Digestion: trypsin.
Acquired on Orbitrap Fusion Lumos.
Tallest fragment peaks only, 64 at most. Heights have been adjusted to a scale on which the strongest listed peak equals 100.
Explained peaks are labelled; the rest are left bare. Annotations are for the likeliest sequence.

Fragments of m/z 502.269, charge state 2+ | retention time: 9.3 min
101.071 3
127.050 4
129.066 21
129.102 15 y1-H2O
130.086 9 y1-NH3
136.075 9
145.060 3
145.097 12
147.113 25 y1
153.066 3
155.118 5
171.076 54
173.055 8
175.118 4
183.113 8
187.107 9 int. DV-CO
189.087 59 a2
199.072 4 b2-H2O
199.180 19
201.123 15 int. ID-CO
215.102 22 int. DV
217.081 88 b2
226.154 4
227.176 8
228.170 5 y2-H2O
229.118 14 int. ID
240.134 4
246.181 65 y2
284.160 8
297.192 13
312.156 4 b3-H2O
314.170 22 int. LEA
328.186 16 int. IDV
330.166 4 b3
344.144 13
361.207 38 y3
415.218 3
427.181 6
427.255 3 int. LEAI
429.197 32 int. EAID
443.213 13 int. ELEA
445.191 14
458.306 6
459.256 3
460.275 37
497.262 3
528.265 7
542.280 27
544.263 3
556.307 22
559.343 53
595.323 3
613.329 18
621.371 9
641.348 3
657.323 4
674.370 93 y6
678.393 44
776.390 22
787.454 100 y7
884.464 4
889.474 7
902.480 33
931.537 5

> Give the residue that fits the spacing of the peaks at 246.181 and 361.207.
Observed 115.026, residue mass 115.027, matched to aspartate (D).

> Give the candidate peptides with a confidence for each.
SELEAIDVK - very likely, 95%